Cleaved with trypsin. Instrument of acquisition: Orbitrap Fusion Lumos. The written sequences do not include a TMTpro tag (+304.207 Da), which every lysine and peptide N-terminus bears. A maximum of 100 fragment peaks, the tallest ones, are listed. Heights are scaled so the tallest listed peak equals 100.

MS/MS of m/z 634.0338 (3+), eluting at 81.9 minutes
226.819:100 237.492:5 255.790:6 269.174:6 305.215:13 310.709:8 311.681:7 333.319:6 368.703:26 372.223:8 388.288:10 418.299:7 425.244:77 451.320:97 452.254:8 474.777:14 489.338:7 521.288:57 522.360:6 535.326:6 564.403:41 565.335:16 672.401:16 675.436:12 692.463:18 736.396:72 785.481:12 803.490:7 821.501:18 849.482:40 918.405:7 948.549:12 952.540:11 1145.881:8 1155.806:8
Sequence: M(ox)IGNLVMEQLK
Conf.: 99%
Elemental formula: C71[13C]14H148N16[15N]4O23S2
Calculated mass: 1899.0819 Da
Precursor error: -1.2 ppm
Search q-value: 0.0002
Order not shown by the fragments: G3-N4
What each peak is: 451.32 (y1), 736.40 (b4), 564.40 (y2), 849.48 (b5), 821.50 (y4), 692.46 (y3), 672.40 (b4-CH4SO), 565.34 (b2), 305.22 (cleaved tag), 948.55 (b6), 785.48 (b5-CH4SO), 675.44 (y3-NH3), 952.54 (y5), 452.25 (b1), 803.49 (y4-H2O)